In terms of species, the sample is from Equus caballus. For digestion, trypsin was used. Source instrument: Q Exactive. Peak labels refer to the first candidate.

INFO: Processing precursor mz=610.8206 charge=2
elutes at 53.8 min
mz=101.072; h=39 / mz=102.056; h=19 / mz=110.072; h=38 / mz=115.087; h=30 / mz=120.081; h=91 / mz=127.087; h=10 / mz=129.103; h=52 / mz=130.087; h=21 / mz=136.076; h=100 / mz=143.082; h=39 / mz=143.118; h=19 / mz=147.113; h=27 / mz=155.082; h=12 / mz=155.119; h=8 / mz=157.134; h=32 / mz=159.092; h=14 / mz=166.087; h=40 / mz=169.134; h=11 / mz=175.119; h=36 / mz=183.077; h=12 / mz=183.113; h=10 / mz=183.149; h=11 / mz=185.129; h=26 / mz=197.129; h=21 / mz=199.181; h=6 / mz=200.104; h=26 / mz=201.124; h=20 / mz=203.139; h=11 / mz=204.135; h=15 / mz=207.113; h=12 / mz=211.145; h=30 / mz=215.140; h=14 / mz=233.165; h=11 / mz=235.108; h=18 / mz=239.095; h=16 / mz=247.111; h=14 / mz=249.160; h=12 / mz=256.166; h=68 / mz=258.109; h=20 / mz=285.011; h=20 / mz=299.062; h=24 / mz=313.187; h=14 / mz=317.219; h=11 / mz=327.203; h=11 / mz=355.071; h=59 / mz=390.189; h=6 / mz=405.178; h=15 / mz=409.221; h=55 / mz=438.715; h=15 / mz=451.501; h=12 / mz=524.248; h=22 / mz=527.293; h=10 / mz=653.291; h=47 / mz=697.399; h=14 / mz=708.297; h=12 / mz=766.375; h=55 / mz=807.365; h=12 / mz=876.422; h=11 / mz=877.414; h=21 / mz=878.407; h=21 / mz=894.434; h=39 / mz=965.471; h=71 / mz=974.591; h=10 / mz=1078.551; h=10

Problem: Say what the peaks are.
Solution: immonium F (120.081); y8 (965.471); b3 (256.166); y3 (409.221); y6 (766.375); y5 (653.291); immonium Q (101.072); b2 (143.082); y7 (894.434); y1 (175.119); a2 (115.087); y4 (524.248); y7-NH3 (877.414); immonium E (102.056); y7-H2O^2+ (438.715); LAQ internal (313.187); y7-H2O (876.422); b4 (327.203); y9 (1078.551)

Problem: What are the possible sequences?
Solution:
  AALAQLEDSFR (0.99)